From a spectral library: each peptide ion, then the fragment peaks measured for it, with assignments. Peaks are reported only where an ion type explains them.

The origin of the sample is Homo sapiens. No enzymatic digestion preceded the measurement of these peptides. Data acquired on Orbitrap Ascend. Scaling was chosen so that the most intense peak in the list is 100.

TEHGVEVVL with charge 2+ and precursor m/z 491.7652
110.071 4 (imm(H)); 129.103 6 (internal GV-CO); 132.102 13 (y1); 157.097 3 (internal GV); 203.103 4 (a2);
231.098 3 (b2); 231.171 11 (y2); 368.156 6 (b3); 425.177 4 (b4); 496.248 3 (a5);
524.246 9 (b5); 653.288 44 (b6); 724.365 8 (a7); 734.347 6 (b7-H2O); 752.357 100 (b7);
823.434 4 (a8); 833.418 4 (b8-H2O); 851.425 25 (b8)
Certainty: 99%

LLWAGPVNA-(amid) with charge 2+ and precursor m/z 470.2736
159.092 43 (imm(W)); 199.181 75 (a2); 227.175 30 (b2); 413.255 31 (b3); 439.230 18 (y5-NH3);
484.293 30 (b4); 513.321 26 (a5); 541.314 100 (b5); 610.375 13 (a6); 638.369 22 (b6);
709.437 20 (a7); 737.432 35 (b7)
Certainty: 98%

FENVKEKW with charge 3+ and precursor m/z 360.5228
120.081 100 (imm(F)); 159.092 24 (imm(W)); 205.097 7 (y1); 226.082 7 (internal EN-H2O); 228.171 3 (internal VK);
240.135 15 (internal KE-H2O); 244.093 5 (internal EN); 249.124 6 (a2); 258.145 2 (internal KE); 277.118 4 (b2);
333.193 6 (y2); 386.239 4 (internal KEK); 391.163 2 (b3); 402.224 4 (y6²⁺); 444.226 4 (y3-H2O);
462.235 6 (y3); 590.329 15 (y4); 689.401 6 (y5); 914.473 31 (y7-H2O); 932.483 14 (y7)
Certainty: 99%